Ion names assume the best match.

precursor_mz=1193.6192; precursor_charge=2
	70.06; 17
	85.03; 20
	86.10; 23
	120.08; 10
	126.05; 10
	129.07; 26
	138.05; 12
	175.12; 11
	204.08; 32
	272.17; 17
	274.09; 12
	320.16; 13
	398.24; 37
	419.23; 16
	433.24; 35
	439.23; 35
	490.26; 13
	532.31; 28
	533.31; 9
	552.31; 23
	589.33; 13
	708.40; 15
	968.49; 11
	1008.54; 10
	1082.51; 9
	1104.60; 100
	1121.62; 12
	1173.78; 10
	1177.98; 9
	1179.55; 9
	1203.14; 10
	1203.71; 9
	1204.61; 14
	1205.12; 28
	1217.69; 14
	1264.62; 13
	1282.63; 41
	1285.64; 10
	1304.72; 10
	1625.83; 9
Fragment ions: 70.06 -> imm P; 86.10 -> imm L/I; 120.08 -> imm F; 175.12 -> y1; 320.16 -> b3; 433.24 -> b4; 439.23 -> y3; 532.31 -> b5; 552.31 -> y4; 589.33 -> b6; 708.40 -> y6; 968.49 -> y19-H2O^2+; 1082.51 -> b11; 1104.60 -> y10; 1217.69 -> y11; 1264.62 -> b13-H2O; 1282.63 -> b13; 1304.72 -> y12
Proposed peptide: GVYIVGSSGFDSIPADLGVIYTR - 0.99
Bond coverage: 11 of 22; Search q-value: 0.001; Measured neutral mass: 2385.224 Da; Stretches of unproven order: G1-Y3, S7-D11, P14-L17, G18-V19, Y21-T22

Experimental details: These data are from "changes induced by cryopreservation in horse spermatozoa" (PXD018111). This one is from Equus caballus. Recorded for this sample: material: spermatozoa; method: UHPLC-Q-TOF MS/MS, positive mode. The peptides result from digestion with trypsin. Method used for fragmentation: CID.